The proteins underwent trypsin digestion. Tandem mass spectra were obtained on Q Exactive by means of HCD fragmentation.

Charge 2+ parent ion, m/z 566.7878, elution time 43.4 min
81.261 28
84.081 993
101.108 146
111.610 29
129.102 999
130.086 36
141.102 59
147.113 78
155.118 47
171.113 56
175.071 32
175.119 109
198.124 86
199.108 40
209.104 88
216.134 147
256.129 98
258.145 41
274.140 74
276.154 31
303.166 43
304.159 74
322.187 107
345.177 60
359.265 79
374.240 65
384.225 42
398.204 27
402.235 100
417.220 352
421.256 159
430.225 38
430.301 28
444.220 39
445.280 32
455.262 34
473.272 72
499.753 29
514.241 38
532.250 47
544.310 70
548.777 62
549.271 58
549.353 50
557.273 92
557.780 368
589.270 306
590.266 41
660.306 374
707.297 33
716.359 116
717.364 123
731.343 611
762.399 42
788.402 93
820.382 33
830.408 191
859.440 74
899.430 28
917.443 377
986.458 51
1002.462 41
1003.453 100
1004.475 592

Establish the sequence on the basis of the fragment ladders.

For the precursor at m/z 566.7878 in charge state 2+, the neutral mass is 1131.561 Da.

Here is the y series, read from the C-terminus and starting from water plus a proton (19.018):
y1 175.119: +156.101 = R
y? 417.220: +242.101 = tentatively N + Q, order unknown
y? 532.250: +115.030 = D
y? 589.270: +57.020 = G
y? 660.306: +71.036 = A
y? 731.343: +71.037 = A
y? 830.408: +99.065 = V
y? 917.443: +87.035 = S
y? 1004.475: +87.032 = S
Interval from the last y ion to the full peptide (MH+): 128.09 = K

b series (read from the N-terminus; start 1.007, a proton):
b2 216.134: +215.127 = tentatively K + S, order unknown
b3 303.166: +87.032 = S
b4 402.235: +99.069 = V
b5 473.272: +71.037 = A
b6 544.310: +71.038 = A
b8 716.359: +172.049 = tentatively D + G, order unknown

What the steps support is KSSVAAGD{242.101}R; they leave the rest open.

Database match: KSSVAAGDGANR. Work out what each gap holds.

242.101 = GAN (calculated 242.102)
Its calculated mass is 1131.563 Da, and the precursor gives 1131.561.

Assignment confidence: 99%
Fragment assignments:
84.081  immonium K-NH3
101.108  a1
171.113  VA internal
175.071  SS internal
175.119  y1
198.124  b2-H2O
199.108  b2-NH3
216.134  b2
256.129  SSV-H2O internal
258.145  SVA internal
274.140  SSV internal
303.166  b3
345.177  SSVA internal
374.240  a4
384.225  b4-H2O
402.235  b4
417.220  y4
445.280  a5
455.262  b5-H2O
473.272  b5
514.241  y5-H2O
532.250  y5
544.310  b6
557.780  precursor-H2O(2+)
589.270  y6
660.306  y7
716.359  b8
731.343  y8
830.408  y9
899.430  y10-H2O
917.443  y10
986.458  y11-H2O
1004.475  y11